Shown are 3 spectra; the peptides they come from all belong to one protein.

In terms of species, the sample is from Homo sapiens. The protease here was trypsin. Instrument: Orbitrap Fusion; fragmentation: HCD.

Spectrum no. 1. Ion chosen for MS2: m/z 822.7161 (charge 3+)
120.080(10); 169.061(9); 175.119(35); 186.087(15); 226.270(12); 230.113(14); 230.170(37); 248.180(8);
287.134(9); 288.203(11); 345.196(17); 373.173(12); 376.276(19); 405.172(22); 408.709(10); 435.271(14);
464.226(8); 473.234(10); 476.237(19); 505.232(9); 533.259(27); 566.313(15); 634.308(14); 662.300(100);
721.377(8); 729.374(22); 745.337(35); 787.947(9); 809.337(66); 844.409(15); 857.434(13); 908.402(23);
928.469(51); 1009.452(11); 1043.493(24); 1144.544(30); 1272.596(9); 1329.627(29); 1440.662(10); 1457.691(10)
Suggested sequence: [TMT6plex]-DMGEM[Oxidation]VTQGQTDAQYMFLR, 99%
Peak identities: 120.080 imm F | 175.119 y1 | 186.087 QG internal | 230.113 TQ internal | 230.170 whole tag | 287.134 TQG internal | 288.203 y2 | 345.196 b1 | 435.271 y3 | 476.237 b2 | 533.259 b3 | 566.313 y4 | 634.308 a4 | 662.300 b4 | 729.374 y5 | 745.337 b5-CH4SO | 809.337 b5 | 844.409 b6-CH4SO | 857.434 y6 | 908.402 b6 | 928.469 y7 | 1009.452 b7 | 1043.493 y8 | 1144.544 y9 | 1272.596 y10 | 1329.627 y11 | 1440.662 y12-NH3 | 1457.691 y12

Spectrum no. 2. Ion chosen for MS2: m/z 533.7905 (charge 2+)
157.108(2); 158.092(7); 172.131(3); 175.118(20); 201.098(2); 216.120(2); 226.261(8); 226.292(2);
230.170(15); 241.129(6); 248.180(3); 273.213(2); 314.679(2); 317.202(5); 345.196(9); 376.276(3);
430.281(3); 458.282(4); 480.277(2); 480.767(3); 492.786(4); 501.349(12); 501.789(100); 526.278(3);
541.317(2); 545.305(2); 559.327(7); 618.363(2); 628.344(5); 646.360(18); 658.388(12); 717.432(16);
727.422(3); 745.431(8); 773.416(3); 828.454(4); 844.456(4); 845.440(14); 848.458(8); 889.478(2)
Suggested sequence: [TMT6plex]-DLTSVM[Oxidation]R, 99%
Peak identities: 157.108 y1-H2O | 158.092 y1-NH3 | 175.118 y1 | 230.170 whole tag | 317.202 a1 | 345.196 b1 | 430.281 a2 | 458.282 b2 | 501.789 p-CH4SO(2+) | 541.317 b3-H2O | 545.305 y5-CH4SO | 559.327 b3 | 618.363 a4 | 628.344 b4-H2O | 646.360 b4 | 658.388 y6-CH4SO | 717.432 a5 | 727.422 b5-H2O | 745.431 b5

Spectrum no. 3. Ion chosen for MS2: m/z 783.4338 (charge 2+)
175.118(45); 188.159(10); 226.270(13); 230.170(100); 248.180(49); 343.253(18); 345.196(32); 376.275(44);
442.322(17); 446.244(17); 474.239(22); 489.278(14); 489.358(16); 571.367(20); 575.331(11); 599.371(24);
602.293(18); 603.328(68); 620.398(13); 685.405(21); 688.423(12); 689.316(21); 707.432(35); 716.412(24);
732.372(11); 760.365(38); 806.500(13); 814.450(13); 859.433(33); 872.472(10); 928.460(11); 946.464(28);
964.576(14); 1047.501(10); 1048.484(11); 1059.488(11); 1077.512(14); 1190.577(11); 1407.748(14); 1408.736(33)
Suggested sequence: [TMT6plex]-DEQSAVSMLK[TMT6plex], 99%
Peak identities: 230.170 whole tag | 345.196 b1 | 376.275 y1 | 446.244 a2 | 474.239 b2 | 489.358 y2 | 602.293 b3 | 620.398 y3 | 707.432 y4 | 732.372 a5 | 760.365 b5 | 806.500 y5 | 859.433 b6 | 928.460 b7-H2O | 946.464 b7 | 964.576 y7 | 1059.488 b8-H2O | 1077.512 b8 | 1190.577 b9

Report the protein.
Spectrin beta chain, non-erythrocytic 1 (SPTBN1, Q01082).